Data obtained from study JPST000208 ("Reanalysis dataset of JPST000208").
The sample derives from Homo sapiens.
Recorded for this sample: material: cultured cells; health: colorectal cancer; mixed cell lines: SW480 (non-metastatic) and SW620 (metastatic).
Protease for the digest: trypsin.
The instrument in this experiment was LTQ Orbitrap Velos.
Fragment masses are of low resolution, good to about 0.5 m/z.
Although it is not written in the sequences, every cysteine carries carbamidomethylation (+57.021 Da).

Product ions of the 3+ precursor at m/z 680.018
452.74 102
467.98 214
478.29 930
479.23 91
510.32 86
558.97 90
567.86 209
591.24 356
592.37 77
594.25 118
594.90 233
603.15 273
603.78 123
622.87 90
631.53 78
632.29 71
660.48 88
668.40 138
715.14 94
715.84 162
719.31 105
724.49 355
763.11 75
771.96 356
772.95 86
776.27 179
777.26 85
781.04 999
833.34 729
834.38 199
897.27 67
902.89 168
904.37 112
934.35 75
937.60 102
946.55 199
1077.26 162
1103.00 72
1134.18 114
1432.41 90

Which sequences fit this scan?
KLSLGQYDNDAGGQLPFSK (99%)

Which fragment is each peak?
478.29 [y4] | 591.24 [y5] | 719.31 [y6] | 776.27 [y7] | 833.34 [y8] | 904.37 [y9] | 452.74 [y9^2] | 567.86 [b10^2] | 603.15 [b11^2] | 631.53 [b12^2] | 660.48 [b13^2] | 724.49 [b14^2] | 781.04 [b15^2] | 902.89 [b17^2] | 594.25 [b11-H2O^2] | 622.87 [b12-H2O^2] | 771.96 [b15-H2O^2] | 937.60 [b18-H2O^2] | 510.32 [y10^2 or b9^2] | 946.55 [b18^2 or y18-H2O^2] | 479.23 [y4 isotope] | 592.37 [y5 isotope] | 777.26 [y7 isotope] | 834.38 [y8 isotope]

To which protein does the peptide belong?
Tensin-3 (TNS3, Q68CZ2), residues 774 to 792.

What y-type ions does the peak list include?
y4, y5, y6, y7, y8 and y9.

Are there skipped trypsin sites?
n = 1; after K1.